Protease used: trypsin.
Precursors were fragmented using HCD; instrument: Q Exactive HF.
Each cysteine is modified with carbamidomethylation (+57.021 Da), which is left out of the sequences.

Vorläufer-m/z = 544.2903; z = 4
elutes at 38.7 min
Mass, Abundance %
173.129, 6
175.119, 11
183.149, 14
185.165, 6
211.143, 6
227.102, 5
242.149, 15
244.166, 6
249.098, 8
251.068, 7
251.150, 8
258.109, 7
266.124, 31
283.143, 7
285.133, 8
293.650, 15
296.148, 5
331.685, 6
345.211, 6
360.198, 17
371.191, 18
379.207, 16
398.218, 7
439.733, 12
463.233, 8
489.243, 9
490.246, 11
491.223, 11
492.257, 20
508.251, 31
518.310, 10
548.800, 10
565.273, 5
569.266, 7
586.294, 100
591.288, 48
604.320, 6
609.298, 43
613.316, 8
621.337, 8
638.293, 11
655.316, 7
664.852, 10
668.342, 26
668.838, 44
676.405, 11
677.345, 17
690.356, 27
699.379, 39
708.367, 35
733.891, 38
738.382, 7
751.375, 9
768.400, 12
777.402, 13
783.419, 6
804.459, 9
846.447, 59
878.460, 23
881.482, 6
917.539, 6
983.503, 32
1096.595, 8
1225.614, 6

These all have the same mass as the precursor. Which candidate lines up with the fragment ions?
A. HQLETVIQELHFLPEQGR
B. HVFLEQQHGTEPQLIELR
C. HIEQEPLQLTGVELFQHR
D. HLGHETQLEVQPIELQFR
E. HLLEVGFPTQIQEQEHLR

Candidate A. b and y ions matched in the spectrum: 22 for A, 1 for B, 3 for C, 2 for D and 2 for E.

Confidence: confident
Interpreted peaks:
175.119,y1
360.198,y3
489.243,y4
586.294,y5
293.650,y5++
699.379,y6
846.447,y7
983.503,y8
492.257,y8++
1096.595,y9
548.800,y9++
613.316,y10++
677.345,y11++
733.891,y12++
783.419,y13++
266.124,b2
379.207,b3
508.251,b4
609.298,b5
708.367,b6
664.852,b11++
738.382,b12++
569.266,y5-NH3
285.133,y5-NH3++
604.320,y10-H2O++
668.342,y11-H2O++
668.838,y11-NH3++
249.098,b2-NH3
490.246,b4-H2O
491.223,b4-NH3
591.288,b5-H2O
296.148,b5-H2O++
690.356,b6-H2O
183.149,LP-CO internal
211.143,LP internal
227.102,PE internal
242.149,QL internal
251.150,LH internal
258.109,QE internal
371.191,QLE internal
398.218,LHF internal